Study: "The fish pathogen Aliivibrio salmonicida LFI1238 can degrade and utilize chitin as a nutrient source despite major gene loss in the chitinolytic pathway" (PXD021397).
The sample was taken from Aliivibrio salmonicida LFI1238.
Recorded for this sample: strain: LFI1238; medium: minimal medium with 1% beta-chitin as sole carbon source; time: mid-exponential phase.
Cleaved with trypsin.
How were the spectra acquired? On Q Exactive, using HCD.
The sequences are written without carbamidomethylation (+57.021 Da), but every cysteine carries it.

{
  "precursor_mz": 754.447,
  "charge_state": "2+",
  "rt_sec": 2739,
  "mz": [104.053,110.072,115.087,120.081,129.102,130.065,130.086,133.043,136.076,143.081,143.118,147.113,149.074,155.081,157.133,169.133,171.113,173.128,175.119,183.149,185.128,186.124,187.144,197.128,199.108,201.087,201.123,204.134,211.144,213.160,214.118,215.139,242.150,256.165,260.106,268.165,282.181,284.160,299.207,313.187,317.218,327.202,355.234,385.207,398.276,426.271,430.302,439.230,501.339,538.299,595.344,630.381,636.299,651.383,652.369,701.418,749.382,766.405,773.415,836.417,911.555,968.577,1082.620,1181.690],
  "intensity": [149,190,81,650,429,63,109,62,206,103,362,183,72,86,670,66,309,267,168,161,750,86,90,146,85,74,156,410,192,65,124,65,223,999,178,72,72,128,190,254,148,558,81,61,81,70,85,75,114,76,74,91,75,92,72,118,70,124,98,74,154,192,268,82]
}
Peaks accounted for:
AA-CO internal 115.087
y1-H2O 129.102
y1-NH3 130.086
AA internal 143.081
AV-CO internal 143.118
y1 147.113
GP internal 155.081
a2 157.133
AV internal 171.113
PI-CO internal 183.149
b2 185.128
y2-H2O 186.124
AE internal 201.087
y2 204.134
PI internal 211.144
VN internal 214.118
AAV internal 242.150
b3 256.165
GPI internal 268.165
PIA internal 282.181
y3-H2O 299.207
y3 317.218
b4 327.202
IAAV internal 355.234
IAEA internal 385.207
a5 398.276
b5 426.271
y4 430.302
y5 501.339
PIAEAL internal 595.344
y6 630.381
y7 701.418
y9 911.555
y10 968.577
y11 1082.620
y12 1181.690
Peptide candidates:
* AIAAVNGPIAEALIGK, probability 0.99
PTMs: none
Cleavages seen: 13 of 15
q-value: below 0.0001
Precursor neutral mass: 1506.879 Da
Residues whose order the peaks leave open: A1-I2, P8-I9